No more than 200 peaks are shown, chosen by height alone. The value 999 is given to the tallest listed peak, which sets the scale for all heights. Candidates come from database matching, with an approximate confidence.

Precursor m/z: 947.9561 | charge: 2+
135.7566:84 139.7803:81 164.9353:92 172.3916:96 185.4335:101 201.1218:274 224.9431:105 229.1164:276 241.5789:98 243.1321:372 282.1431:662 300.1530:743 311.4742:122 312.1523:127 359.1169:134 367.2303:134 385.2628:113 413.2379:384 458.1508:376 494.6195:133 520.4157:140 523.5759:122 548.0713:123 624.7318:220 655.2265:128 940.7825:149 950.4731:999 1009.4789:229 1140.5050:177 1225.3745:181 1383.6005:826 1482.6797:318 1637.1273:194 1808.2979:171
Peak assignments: 201.1218 [a2], 229.1164 [b2], 282.1431 [b3-H2O], 300.1530 [b3], 413.2379 [b4], 1009.4789 [y8], 1140.5050 [y9], 1383.6005 [y11], 1482.6797 [y12]
Ranked matches:
  EVALVNEMNEYDDLLK 0.90
Chemical formula: C82H131N19O30S
Cleavages seen: 6 of 15
Observed mass: 1893.898 Da

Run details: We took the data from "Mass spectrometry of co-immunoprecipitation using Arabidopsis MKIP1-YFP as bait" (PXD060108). Source species: Arabidopsis thaliana. Protease used: trypsin. The instrument was Q Exactive. Multiply charged fragments may be listed at their singly charged m/z, since the data were charge-deconvoluted.